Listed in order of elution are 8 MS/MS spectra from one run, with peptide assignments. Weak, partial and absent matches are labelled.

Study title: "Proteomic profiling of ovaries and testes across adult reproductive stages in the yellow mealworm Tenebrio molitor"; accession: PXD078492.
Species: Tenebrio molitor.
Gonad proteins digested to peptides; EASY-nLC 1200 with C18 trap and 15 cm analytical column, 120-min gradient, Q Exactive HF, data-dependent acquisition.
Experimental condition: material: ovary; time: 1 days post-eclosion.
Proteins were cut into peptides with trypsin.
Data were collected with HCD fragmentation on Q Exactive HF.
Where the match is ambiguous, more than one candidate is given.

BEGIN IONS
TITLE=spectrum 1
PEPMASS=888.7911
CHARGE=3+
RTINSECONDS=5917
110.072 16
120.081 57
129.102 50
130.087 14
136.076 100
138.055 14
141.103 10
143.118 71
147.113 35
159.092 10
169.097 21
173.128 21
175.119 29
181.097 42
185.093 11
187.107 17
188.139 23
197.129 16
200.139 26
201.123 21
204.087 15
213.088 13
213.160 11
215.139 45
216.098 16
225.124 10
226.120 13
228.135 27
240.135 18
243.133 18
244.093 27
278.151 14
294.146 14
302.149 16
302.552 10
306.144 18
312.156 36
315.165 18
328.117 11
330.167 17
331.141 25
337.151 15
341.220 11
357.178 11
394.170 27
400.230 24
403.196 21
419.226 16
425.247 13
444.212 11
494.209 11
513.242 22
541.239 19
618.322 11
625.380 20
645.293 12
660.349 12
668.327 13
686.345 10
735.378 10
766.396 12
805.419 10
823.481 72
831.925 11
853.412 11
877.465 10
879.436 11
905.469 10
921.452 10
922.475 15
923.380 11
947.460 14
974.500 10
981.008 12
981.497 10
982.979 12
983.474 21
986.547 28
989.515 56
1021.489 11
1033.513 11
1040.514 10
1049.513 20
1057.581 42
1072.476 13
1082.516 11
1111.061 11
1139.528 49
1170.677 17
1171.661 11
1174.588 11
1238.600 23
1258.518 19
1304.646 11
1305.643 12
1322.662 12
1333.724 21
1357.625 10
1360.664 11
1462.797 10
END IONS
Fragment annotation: 120.08 -> Imm-F; 136.08 -> Imm-Y; 175.12 -> y1; 215.14 -> a2; 225.12 -> b2-H2O; 243.13 -> b2; 306.14 -> int AFS; 312.16 -> b3-H2O; 315.17 -> int SIN; 330.17 -> b3; 357.18 -> int INE; 400.23 -> y3; 403.20 -> int PAFS; 425.25 -> b4-H2O; 444.21 -> int SINE; 625.38 -> y5; 668.33 -> b6-H2O; 686.35 -> b6; 823.48 -> y7; 831.93 -> y15++; 905.47 -> y16++; 981.01 -> y18-NH3++; 983.47 -> b9-H2O; 986.55 -> y8; 989.52 -> y18++; 1057.58 -> y9; 1111.06 -> y20++; 1170.68 -> y10; 1333.72 -> y11
Possible sequences:
1. EISINEPAFSNGAYIAYPTPKPQR via the M+1 peak, probability 0.99
Molecular formula: C121H183N31O37
Calculated monoisotopic mass: 2662.3391 Da
Matched intensity: 39%
Bond coverage: 14 of 23
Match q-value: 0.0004

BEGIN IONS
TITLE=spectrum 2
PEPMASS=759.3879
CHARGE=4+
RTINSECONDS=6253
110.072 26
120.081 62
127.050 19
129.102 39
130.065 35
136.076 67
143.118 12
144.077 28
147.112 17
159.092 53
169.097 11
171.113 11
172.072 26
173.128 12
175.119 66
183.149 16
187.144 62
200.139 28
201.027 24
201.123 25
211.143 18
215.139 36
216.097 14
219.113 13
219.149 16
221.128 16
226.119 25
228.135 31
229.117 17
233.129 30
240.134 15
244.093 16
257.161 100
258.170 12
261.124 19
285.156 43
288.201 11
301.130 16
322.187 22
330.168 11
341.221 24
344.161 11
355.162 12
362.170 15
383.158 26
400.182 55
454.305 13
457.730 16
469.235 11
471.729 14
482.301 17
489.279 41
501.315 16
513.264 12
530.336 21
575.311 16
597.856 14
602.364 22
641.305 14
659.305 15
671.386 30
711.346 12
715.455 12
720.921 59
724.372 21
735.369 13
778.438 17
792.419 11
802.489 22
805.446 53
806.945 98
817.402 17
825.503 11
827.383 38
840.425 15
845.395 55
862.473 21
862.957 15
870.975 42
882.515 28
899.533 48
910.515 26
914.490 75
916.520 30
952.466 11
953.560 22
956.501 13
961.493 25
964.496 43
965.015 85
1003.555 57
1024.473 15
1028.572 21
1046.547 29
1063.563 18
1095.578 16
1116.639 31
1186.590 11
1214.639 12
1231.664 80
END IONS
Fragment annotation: 110.07 -> Imm-H; 120.08 -> Imm-F; 136.08 -> Imm-Y; 159.09 -> Imm-W; 175.12 -> y1; 258.17 -> y4++; 288.20 -> y2; 322.19 -> b3; 341.22 -> int LNI; 344.16 -> int PYT-H2O; 362.17 -> int PYT; 400.18 -> int QGDV; 454.31 -> int LNII; 471.73 -> b8++; 597.86 -> y10++; 641.31 -> b6-H2O; 671.39 -> y11++; 720.92 -> y12++; 778.44 -> y13++; 806.95 -> y14++; 817.40 -> a7; 827.38 -> b7-H2O; 845.40 -> b7; 870.98 -> y15++; 914.49 -> y16++; 956.50 -> y17-NH3++; 965.02 -> y17++; 1046.55 -> y18++
Possible sequences:
1. LAHYSSWPYTSQGDVFSPRPELNIIR via the M+1 peak, probability 0.99
Molecular formula: C139H205N37O40
Calculated monoisotopic mass: 3032.5145 Da
Matched intensity: 38%
Bond coverage: 14 of 25
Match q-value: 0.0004

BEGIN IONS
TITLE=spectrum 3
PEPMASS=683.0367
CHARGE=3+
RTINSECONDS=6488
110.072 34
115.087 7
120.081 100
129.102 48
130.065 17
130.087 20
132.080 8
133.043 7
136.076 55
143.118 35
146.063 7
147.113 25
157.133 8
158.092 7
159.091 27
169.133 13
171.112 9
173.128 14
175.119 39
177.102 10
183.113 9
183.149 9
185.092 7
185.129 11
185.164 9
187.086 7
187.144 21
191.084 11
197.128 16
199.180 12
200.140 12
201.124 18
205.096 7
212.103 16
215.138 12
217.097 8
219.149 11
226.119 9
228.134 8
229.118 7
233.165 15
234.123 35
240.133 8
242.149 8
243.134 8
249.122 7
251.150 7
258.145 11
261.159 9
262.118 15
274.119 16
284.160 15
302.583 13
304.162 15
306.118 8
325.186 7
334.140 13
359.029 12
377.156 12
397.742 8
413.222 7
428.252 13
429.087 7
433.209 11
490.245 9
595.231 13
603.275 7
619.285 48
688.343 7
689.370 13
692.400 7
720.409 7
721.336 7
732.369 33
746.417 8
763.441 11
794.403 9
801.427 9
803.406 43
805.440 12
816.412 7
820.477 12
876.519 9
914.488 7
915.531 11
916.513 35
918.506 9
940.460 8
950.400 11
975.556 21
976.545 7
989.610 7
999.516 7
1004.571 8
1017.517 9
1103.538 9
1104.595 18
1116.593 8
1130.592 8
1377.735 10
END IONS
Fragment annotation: 158.09 -> y1-NH3; 159.09 -> Imm-W; 173.13 -> a2; 175.12 -> y1; 183.11 -> b2-H2O; 201.12 -> b2; 284.16 -> b3-H2O; 304.16 -> y2; 428.25 -> int NSLL; 433.21 -> y3; 619.29 -> y4; 688.34 -> b7; 732.37 -> y5; 803.41 -> y6; 816.41 -> y14++; 914.49 -> y16-H2O++; 999.52 -> b10-H2O; 1017.52 -> b10; 1116.59 -> y9; 1130.59 -> b11
Possible sequences:
1. LSTLASDKNSLLALWEER via the M+1 peak, probability 0.99
Molecular formula: C90H148N24O30
Calculated monoisotopic mass: 2045.0793 Da
Matched intensity: 24%
Bond coverage: 12 of 17
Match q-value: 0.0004

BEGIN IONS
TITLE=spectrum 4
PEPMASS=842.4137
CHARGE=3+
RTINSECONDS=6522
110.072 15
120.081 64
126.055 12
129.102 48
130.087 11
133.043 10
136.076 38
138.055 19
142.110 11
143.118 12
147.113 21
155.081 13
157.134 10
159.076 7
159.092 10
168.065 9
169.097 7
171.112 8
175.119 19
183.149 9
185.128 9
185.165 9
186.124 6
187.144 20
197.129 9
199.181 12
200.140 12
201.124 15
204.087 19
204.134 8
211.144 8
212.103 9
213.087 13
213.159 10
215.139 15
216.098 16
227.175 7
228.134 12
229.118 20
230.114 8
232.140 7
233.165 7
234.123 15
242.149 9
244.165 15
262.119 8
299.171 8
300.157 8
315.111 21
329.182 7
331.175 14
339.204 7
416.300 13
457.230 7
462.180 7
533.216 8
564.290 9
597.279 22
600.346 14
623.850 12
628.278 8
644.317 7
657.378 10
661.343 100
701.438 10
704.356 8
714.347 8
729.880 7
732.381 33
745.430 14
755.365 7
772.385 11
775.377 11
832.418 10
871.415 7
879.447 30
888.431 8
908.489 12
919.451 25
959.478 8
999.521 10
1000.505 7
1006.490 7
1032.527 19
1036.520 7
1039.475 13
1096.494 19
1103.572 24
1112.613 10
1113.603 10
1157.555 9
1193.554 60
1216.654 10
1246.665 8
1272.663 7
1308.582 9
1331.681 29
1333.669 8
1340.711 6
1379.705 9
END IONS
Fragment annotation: 120.08 -> Imm-F; 133.04 -> Imm-C(cam); 175.12 -> y1; 200.14 -> b2; 232.14 -> y2; 299.17 -> int ANL; 300.16 -> int AID; 315.11 -> int PGC[+57.0215]; 331.18 -> y6++; 462.18 -> int PGC[+57.0215]F; 533.22 -> int PGC[+57.0215]FA; 564.29 -> y5; 597.28 -> y11++; 644.32 -> y6-NH3; 661.34 -> y6; 732.38 -> y7; 772.39 -> b7; 879.45 -> y8; 919.45 -> b8; 1032.53 -> b9; 1039.48 -> y9; 1096.49 -> y10; 1103.57 -> b10; 1193.55 -> y11; 1216.65 -> b11; 1308.58 -> y12; 1331.68 -> b12
Possible sequences:
1. KANLGQC[+57.0215]FIAIDPGC[+57.0215]FAPGFQGR via the M+1 peak, probability 0.99
Molecular formula: C112H170N32O31S2
Calculated monoisotopic mass: 2523.2151 Da
Matched intensity: 42%
Bond coverage: 15 of 22
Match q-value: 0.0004

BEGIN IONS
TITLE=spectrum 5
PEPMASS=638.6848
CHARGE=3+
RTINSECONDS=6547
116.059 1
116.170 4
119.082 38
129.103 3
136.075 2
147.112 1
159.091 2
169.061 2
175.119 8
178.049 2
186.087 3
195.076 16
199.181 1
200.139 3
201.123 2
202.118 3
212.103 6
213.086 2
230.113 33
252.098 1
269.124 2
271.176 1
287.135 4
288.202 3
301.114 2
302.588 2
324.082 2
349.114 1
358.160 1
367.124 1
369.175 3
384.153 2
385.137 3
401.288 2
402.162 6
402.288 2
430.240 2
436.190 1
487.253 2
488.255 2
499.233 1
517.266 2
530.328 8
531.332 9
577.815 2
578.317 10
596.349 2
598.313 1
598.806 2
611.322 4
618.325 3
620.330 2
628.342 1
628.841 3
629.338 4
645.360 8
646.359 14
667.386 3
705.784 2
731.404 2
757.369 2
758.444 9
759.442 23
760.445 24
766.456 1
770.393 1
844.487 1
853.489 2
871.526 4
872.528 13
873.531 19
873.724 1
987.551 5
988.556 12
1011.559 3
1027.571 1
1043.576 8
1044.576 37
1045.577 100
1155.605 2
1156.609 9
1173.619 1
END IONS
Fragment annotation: 129.10 -> y1-H2O; 147.11 -> y1; 159.09 -> Imm-W; 596.35 -> y5; 667.39 -> y6; 766.46 -> y7; 853.49 -> y8; 1011.56 -> y10
Possible sequences:
1. QSVWSSLISASVAAQHLK via the M+2 peak, probability 0.65

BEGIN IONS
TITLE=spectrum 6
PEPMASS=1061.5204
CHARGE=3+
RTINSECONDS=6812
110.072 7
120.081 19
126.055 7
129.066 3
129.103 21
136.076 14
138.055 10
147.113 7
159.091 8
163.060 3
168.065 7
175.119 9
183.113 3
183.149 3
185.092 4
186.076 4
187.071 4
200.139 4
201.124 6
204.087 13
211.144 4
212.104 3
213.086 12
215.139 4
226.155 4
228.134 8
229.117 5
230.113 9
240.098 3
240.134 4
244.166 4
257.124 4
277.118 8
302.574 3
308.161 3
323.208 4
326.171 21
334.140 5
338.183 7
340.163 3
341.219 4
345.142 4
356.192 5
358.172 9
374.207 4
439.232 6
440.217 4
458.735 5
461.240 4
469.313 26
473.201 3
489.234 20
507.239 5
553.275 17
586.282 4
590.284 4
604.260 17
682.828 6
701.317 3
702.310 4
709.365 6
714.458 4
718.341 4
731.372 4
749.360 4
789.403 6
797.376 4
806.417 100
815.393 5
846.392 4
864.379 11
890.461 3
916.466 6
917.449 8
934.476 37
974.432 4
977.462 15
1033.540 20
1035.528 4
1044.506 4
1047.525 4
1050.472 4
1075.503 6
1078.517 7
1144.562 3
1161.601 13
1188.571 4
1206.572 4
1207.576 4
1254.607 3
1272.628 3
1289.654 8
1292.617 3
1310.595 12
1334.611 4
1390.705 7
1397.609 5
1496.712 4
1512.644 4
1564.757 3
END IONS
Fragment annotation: 136.08 -> Imm-Y; 175.12 -> y1; 183.15 -> int PL-CO; 185.09 -> a2; 200.14 -> int QV-CO; 201.12 -> int DL-CO; 211.14 -> int PL; 212.10 -> int TQ-H2O; 213.09 -> b2; 215.14 -> int LT; 228.13 -> int QV; 229.12 -> int DL; 230.11 -> int TQ; 257.12 -> int QQ; 308.16 -> b3-H2O; 326.17 -> b3; 338.18 -> y2; 340.16 -> int TQQ-H2O; 345.14 -> int TQD; 356.19 -> int QQV; 358.17 -> int TQQ; 374.21 -> int PLY; 439.23 -> y3; 458.74 -> y8-H2O++; 461.24 -> a4; 473.20 -> int QTQD; 489.23 -> b4; 553.28 -> y4; 604.26 -> b5; 701.32 -> b6; 709.37 -> y6; 731.37 -> int PYLTQQ; 806.42 -> y7; 864.38 -> b7; 916.47 -> y8-H2O; 917.45 -> y8-NH3; 934.48 -> y8; 977.46 -> b8; 1033.54 -> y9; 1078.52 -> b9; 1144.56 -> y10-NH3; 1161.60 -> y10; 1188.57 -> b10-H2O; 1206.57 -> b10; 1207.58 -> b10 M+1; 1272.63 -> y11-NH3; 1289.65 -> y11; 1334.61 -> b11; 1390.71 -> y12
Possible sequences:
1. DPLYDPYLTQQTQDLTQQVQPGVNTYR via the M+1 peak, probability 0.98
Molecular formula: C140H213N37O48
Calculated monoisotopic mass: 3180.5364 Da
Matched intensity: 62%
Bond coverage: 21 of 26
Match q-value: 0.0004

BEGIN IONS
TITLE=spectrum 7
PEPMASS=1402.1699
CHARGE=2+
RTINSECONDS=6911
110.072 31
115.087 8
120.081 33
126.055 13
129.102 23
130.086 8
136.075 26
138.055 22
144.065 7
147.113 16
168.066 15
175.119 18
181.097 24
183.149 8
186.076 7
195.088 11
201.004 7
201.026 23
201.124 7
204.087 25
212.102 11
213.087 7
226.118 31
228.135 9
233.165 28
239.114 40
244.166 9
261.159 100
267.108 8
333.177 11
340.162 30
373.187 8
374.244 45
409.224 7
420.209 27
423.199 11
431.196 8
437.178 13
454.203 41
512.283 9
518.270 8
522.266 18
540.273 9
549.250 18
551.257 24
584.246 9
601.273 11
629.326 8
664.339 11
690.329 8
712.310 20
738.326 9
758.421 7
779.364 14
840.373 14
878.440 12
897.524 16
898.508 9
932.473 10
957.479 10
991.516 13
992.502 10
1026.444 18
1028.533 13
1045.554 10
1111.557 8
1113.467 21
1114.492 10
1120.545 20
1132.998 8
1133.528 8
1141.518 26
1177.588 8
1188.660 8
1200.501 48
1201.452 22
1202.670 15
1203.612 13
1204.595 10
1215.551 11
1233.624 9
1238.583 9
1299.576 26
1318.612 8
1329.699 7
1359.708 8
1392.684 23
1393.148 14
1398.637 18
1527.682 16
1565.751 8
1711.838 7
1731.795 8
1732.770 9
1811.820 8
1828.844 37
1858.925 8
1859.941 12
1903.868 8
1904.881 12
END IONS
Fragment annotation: 120.08 -> Imm-F; 129.10 -> y1-H2O; 130.09 -> y1-NH3; 136.08 -> Imm-Y; 147.11 -> y1; 212.10 -> int NP; 226.12 -> int PQ; 233.17 -> a2; 261.16 -> b2; 333.18 -> y3; 340.16 -> int PQN; 373.19 -> int FPQ; 374.24 -> b3; 420.21 -> y4; 454.20 -> int PQNN; 549.25 -> y5; 551.26 -> int PQNNP; 629.33 -> int PGFEVV; 712.31 -> y6; 840.37 -> y7; 957.48 -> b8-NH3; 1026.44 -> y9; 1111.56 -> b10-NH3; 1113.47 -> y10; 1133.00 -> y21-NH3++; 1141.52 -> y21++; 1200.50 -> y11; 1299.58 -> y12; 1393.15 -> precursor-NH3++; 1398.64 -> y13; 1527.68 -> y14
Possible sequences:
1. LFIFPQNNPGFEVVSSGEQYESGEK via the M+1 peak, probability 0.99
Molecular formula: C127H184N30O42
Calculated monoisotopic mass: 2801.3184 Da
Matched intensity: 46%
Bond coverage: 15 of 24
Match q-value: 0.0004

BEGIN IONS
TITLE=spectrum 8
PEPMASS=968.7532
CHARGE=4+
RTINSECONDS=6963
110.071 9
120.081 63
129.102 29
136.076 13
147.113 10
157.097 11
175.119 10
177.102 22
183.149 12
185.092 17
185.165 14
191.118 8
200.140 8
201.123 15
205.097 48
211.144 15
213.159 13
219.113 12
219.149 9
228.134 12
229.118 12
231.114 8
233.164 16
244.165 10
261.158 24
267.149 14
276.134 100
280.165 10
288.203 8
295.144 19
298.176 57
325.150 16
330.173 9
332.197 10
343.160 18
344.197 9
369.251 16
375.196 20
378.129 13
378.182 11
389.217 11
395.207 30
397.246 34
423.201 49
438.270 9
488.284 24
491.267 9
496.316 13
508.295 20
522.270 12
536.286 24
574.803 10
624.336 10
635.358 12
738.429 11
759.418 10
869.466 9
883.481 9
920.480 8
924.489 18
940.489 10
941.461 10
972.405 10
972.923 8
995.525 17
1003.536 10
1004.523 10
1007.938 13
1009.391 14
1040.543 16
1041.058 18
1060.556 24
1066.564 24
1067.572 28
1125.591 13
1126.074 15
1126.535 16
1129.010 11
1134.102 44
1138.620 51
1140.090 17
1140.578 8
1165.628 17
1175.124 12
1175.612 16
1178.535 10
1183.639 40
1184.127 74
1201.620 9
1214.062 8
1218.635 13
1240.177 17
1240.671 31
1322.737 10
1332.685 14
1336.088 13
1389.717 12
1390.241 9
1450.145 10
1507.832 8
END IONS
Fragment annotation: 120.08 -> Imm-F; 136.08 -> Imm-Y; 175.12 -> y1; 267.15 -> a2; 288.20 -> y2; 295.14 -> b2; 759.42 -> y20+++; 869.47 -> y14++; 1003.54 -> y17-NH3++; 1040.54 -> y18++; 1138.62 -> y20++; 1175.12 -> b22++; 1175.61 -> y9; 1218.64 -> y21++; 1332.69 -> y23++
Possible sequences:
1. FFLSELSGNVIDLC[+57.0215]PVGALTSKPYSFTARPWEIR via the M+1 peak, probability 0.85
Molecular formula: C179H272N44O50S
Calculated monoisotopic mass: 3869.9815 Da
Matched intensity: 16%
Bond coverage: 10 of 33
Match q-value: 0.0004